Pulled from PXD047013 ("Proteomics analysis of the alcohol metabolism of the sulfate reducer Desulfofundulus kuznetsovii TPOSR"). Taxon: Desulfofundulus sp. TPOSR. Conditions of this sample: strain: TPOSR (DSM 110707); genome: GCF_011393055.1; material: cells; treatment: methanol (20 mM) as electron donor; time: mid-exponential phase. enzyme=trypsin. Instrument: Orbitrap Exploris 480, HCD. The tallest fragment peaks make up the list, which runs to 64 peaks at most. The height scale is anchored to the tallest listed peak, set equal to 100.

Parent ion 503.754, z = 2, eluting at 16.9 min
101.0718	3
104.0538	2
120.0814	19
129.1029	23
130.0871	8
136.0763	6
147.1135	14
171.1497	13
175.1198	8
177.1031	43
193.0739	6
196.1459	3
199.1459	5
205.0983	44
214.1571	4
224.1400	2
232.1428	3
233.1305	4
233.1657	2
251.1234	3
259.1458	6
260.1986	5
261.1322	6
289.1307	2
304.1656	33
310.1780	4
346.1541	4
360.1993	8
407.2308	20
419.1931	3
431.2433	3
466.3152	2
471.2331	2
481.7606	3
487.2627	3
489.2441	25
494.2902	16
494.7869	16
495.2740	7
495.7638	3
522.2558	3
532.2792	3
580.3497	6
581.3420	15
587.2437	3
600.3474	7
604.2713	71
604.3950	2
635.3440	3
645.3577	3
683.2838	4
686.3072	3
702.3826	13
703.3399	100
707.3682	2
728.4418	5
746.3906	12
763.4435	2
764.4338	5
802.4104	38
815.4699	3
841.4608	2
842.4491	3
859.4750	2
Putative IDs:
1. GFVVDEQGR [0.99]
Elemental formula: C43H67N13O15 | Calculated monoisotopic mass: 1005.4880 Da | Explained intensity: 60% | Bond coverage: 7 of 8 | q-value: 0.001 | Stretches of unproven order: G1-F2
Assigned peaks: 101.0718: immonium Q; 120.0814: immonium F; 171.1497: VV-CO internal; 175.1198: y1; 177.1031: a2; 199.1459: VV internal; 205.0983: b2; 232.1428: y2; 304.1656: b3; 360.1993: y3; 471.2331: y4-H2O; 489.2441: y4; 587.2437: y5-NH3; 604.2713: y5; 686.3072: y6-NH3; 703.3399: y6; 802.4104: y7